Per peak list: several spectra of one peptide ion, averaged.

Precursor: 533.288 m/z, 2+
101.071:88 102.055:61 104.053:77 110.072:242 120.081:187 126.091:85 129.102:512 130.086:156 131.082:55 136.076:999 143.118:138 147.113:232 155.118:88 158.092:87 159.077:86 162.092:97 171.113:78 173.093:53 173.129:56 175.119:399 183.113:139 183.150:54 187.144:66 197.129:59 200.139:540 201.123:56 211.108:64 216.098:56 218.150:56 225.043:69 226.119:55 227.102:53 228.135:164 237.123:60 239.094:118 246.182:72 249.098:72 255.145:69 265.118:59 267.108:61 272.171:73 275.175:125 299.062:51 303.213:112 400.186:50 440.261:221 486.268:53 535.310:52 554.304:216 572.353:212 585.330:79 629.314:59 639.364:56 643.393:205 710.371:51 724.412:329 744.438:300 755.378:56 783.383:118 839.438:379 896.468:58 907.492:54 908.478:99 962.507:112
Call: TGYTAGQVLR 99%
PTMs: none | Share of listed intensity explained: 28% | Backbone bonds with an ion: 5 of 9 | Protein: L-lactate permease (lldP, P33231) | Residues the ladder does not order: T1-G2, G6-L9
Labelled peaks:
- 175.119: y1
- 572.353: y5
- 643.393: y6
- 744.438: y7
- 159.077: b2
- 158.092: y1-NH3
- 131.082: a2
- 101.071: Q immonium
- 136.076: Y immonium

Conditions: Taxon: Escherichia coli. Dissociation method: HCD.